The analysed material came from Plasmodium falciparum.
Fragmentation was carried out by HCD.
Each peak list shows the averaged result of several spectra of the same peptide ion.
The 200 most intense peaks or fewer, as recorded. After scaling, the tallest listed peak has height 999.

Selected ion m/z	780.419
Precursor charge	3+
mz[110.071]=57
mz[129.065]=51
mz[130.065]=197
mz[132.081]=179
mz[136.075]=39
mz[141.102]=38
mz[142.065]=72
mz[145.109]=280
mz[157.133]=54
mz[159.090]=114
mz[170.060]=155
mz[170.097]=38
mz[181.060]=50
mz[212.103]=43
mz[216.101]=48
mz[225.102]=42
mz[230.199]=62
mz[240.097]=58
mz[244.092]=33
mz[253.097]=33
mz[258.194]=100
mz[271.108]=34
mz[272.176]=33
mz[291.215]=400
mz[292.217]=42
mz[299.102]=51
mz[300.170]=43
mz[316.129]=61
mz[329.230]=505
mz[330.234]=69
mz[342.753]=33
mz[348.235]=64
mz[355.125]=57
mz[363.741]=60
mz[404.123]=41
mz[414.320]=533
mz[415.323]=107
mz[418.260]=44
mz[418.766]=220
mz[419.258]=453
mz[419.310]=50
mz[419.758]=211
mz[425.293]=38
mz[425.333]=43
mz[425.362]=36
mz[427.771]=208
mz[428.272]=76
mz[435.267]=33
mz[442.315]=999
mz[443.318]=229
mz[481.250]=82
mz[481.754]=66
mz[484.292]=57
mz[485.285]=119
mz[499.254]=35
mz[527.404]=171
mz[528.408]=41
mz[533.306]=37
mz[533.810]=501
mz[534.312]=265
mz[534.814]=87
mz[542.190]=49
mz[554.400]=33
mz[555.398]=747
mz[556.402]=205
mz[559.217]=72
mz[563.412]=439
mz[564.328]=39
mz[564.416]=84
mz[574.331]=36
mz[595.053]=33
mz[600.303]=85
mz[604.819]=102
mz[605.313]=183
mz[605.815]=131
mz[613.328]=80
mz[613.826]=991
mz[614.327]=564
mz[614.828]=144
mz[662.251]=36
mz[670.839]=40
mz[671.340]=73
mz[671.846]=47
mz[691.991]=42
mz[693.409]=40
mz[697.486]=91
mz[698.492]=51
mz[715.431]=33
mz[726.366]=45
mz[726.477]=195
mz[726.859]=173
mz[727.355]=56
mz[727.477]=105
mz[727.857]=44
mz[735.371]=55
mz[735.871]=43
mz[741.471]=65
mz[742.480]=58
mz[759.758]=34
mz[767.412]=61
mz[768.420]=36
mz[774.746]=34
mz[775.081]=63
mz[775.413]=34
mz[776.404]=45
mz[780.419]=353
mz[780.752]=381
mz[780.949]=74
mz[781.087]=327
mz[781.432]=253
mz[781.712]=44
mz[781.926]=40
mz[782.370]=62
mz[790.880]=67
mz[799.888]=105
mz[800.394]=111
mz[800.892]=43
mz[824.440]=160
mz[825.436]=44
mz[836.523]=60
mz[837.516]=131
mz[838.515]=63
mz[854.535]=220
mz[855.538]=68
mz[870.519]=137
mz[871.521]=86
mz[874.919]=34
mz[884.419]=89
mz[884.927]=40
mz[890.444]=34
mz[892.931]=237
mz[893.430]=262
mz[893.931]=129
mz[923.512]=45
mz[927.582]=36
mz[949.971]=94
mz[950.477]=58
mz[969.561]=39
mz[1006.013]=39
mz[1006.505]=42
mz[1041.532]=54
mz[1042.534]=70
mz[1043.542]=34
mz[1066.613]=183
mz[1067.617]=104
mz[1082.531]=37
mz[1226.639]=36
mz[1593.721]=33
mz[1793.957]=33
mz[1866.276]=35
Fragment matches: imm. Y (136.075), cleaved tag (145.109), imm. W (159.090), int(QD-CO) (216.101), a1 (230.199), int(QD) (244.092), b1 (258.194), int(IW-CO) (272.176), y1 (291.215), y1 isotope (292.217), int(IW) (300.170), int(WE) (316.129), b2 (329.230), b2 isotope (330.234), y3++ (363.741), int(QDC(+57.02)) (404.123), a3 (414.320), a3 isotope (415.323), y4-NH3++ (419.258), y4-NH3++ isotope (419.758), y4++ (427.771), y4++ isotope (428.272), b3 (442.315), b3 isotope (443.318), int(ALIW) (484.292), y5++ (485.285), a4 (527.404), a4 isotope (528.408), y6++ (533.810), y6++ isotope (534.312), y6++ 2nd isotope (534.814), b4 (555.398), b4 isotope (556.402), int(WEQD) (559.217), y2 (563.412), int(QYK(+144.10)) (564.328), y2 isotope (564.416), y7-H2O++ (604.819), y7-NH3++ (605.313), y7-NH3++ isotope (605.815), y7++ (613.826), y7++ isotope (614.327), y7++ 2nd isotope (614.828), y8++ (671.340), y8++ isotope (671.846), y9-H2O++ (726.366), y3 (726.477), y9-NH3++ (726.859), y9-NH3++ isotope (727.355), y3 isotope (727.477), y9-NH3++ 2nd isotope (727.857), y9++ (735.371), y9++ isotope (735.871), b5 (741.471), b5 isotope (742.480), parent-NH3+++ (774.746), parent-NH3+++ isotope (775.081), parent-NH3+++ 2nd isotope (775.413), int(PDQYK(+144.10)) (776.404), parent+++ (780.419), parent+++ isotope (780.752), parent+++ 2nd isotope (781.087), parent+++ 3rd isotope (781.432), y10-H2O++ (790.880), y10++ (799.888), y10++ isotope (800.394), y10++ 2nd isotope (800.892), y4-H2O (836.523), y4 (854.535), y4 isotope (855.538), b6 (870.519), b6 isotope (871.521), y11-NH3++ (884.419), y11-NH3++ isotope (884.927), y11++ (892.931), y11++ isotope (893.430), y11++ 2nd isotope (893.931), y5 (969.561), y13++ (1006.013), y13++ isotope (1006.505), y14++ (1041.532), y6 (1066.613), y6 isotope (1067.617), y7 (1226.639)
Putative peptide: (+144.10)-IALIWEQDC(+57.02)PDQYK(+144.10)K(+144.10) - firm
Modified residues: an iTRAQ 4-plex tag on the N-terminus, carbamidomethylation on C9, an iTRAQ 4-plex tag on K14 and an iTRAQ 4-plex tag on K15 | Formula: C98[13C]9H167N24[15N]3O29S | Monoisotopic mass: 2338.2357 Da | Backbone bonds with an ion: 14 of 14 | Order not shown by the fragments: none